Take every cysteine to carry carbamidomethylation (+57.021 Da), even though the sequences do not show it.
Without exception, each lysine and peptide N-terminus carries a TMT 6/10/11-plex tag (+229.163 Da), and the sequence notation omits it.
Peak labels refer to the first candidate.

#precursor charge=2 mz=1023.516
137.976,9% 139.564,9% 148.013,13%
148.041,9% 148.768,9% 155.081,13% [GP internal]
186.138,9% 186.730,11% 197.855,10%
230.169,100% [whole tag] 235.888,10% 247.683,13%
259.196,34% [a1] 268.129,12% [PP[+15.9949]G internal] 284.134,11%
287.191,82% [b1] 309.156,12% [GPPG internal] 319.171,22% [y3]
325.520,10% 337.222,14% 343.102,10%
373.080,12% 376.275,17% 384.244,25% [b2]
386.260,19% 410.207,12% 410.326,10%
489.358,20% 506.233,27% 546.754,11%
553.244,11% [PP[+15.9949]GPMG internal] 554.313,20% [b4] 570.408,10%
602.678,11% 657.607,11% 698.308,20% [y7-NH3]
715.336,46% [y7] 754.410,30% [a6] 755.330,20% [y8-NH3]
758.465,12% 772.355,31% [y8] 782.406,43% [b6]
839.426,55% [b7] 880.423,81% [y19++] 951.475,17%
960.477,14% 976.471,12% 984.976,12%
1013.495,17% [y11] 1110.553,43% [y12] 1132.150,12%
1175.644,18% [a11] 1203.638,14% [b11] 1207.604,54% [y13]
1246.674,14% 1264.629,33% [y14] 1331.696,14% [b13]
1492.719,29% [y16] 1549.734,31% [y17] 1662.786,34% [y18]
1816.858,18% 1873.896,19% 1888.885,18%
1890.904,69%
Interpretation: GPP[+15.9949]GPMGPPGLAGPP[+15.9949]GESGR, likely

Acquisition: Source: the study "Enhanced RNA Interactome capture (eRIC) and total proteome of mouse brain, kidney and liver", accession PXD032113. Material from Mus musculus was analysed. Proteins were digested with trypsin. The mass spectrometer used for acquisition was Orbitrap Fusion Lumos.